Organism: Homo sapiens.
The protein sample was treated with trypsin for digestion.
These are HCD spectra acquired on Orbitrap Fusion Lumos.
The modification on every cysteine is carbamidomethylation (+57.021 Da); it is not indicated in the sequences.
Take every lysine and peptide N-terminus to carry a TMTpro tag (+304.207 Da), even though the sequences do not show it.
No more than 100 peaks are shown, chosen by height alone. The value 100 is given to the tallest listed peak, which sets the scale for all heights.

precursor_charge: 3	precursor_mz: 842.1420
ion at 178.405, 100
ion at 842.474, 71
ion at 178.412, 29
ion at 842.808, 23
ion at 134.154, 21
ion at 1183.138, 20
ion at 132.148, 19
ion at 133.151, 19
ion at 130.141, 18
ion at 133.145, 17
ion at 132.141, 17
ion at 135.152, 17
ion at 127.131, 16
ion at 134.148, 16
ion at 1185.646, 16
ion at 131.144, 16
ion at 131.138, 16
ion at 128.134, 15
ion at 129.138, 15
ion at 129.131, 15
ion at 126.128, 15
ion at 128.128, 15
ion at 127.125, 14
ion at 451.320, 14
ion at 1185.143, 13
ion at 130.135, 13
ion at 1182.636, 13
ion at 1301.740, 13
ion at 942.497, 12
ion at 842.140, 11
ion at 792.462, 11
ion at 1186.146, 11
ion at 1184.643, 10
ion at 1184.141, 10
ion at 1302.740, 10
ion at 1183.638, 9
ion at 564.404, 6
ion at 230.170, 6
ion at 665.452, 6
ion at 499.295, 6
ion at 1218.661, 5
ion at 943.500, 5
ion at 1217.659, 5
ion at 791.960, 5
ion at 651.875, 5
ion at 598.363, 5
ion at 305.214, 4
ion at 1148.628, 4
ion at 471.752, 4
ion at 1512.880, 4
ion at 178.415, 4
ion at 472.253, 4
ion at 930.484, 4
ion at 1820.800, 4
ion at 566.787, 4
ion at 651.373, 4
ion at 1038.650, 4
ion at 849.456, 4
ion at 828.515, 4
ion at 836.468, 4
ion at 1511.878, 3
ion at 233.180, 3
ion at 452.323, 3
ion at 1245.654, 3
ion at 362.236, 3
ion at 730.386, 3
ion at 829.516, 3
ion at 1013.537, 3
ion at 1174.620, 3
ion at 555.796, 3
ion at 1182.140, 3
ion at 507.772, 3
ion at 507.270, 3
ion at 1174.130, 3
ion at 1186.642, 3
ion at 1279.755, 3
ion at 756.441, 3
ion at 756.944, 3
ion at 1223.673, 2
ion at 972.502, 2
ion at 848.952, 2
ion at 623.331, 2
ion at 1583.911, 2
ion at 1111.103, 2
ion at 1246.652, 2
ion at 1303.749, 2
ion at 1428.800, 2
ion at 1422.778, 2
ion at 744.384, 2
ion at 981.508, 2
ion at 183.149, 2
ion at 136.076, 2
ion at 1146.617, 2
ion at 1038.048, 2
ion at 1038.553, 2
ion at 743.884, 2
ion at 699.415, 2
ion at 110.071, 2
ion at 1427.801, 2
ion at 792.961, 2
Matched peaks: no ion series assigned
Sequence: not identified